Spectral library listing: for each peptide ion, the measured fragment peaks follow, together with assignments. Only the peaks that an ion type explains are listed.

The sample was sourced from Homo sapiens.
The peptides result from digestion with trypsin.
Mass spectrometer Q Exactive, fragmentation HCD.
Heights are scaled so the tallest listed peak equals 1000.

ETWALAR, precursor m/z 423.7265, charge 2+
102.055 -- 132 <a1>
157.133 -- 49 <int(AL-CO)>
158.093 -- 68 <y1-NH3>
159.092 -- 1000 <imm(W)>
175.119 -- 370 <y1>
185.128 -- 61 <int(AL)>
203.103 -- 105 <a2>
213.085 -- 79 <b2-H2O>
229.130 -- 110 <y2-NH3>
230.130 -- 43 <int(WA-CO)>
231.097 -- 47 <b2>
246.156 -- 282 <y2>
258.124 -- 60 <int(WA)>
300.169 -- 88 <y5-NH3(2+)>
342.212 -- 67 <y3-NH3>
359.240 -- 330 <y3>
399.165 -- 93 <b3-H2O>
430.277 -- 724 <y4>
616.355 -- 318 <y5>
Confidence in the match: secure, 99%

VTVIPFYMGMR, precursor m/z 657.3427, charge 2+
120.081 -- 145 <imm(F)>
136.076 -- 90 <imm(Y)>
158.093 -- 29 <y1-NH3>
173.129 -- 136 <a2>
175.119 -- 108 <y1>
183.113 -- 341 <b2-H2O>
185.165 -- 98 <int(VI-CO)>
201.124 -- 217 <b2>
213.160 -- 24 <int(VI)>
217.134 -- 104 <int(PF-CO)>
245.129 -- 129 <int(PF)>
282.181 -- 661 <b3-H2O>
300.192 -- 87 <b3>
314.208 -- 25 <int(TVI)>
346.154 -- 25 <y3-NH3>
363.179 -- 28 <y3>
408.192 -- 112 <int(PFY)>
451.206 -- 64 <y7(2+)>
477.195 -- 37 <y4-NH3>
494.222 -- 34 <y4>
596.251 -- 19 <int(PFYMG)>
640.260 -- 20 <y5-NH3>
727.293 -- 19 <int(PFYMGM)>
804.353 -- 96 <y6>
884.382 -- 56 <y7-NH3>
901.406 -- 1000 <y7>
1014.490 -- 108 <y8>
1113.560 -- 90 <y9>
1214.604 -- 27 <y10>
Confidence in the match: secure, 99%

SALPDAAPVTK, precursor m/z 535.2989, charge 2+
129.102 -- 519 <y1-H2O>
130.086 -- 178 <y1-NH3>
131.082 -- 341 <a2>
147.113 -- 275 <y1>
159.076 -- 701 <b2>
169.133 -- 109 <int(PV-CO)>
173.128 -- 264 <int(VT-CO)>
185.092 -- 161 <int(PD-CO)>
197.129 -- 152 <int(PV)>
201.123 -- 113 <int(VT)>
213.087 -- 285 <int(PD)>
230.150 -- 115 <y2-H2O>
248.160 -- 454 <y2>
272.160 -- 106 <b3>
284.124 -- 286 <int(PDA)>
298.176 -- 189 <int(PVT)>
355.161 -- 348 <int(PDAA)>
399.721 -- 846 <y8(2+)>
444.281 -- 1000 <y4>
452.213 -- 141 <int(PDAAP)>
515.319 -- 176 <y5>
551.283 -- 138 <int(PDAAPV)>
586.356 -- 359 <y6>
701.382 -- 562 <y7>
798.435 -- 826 <y8>
Confidence in the match: secure, 99%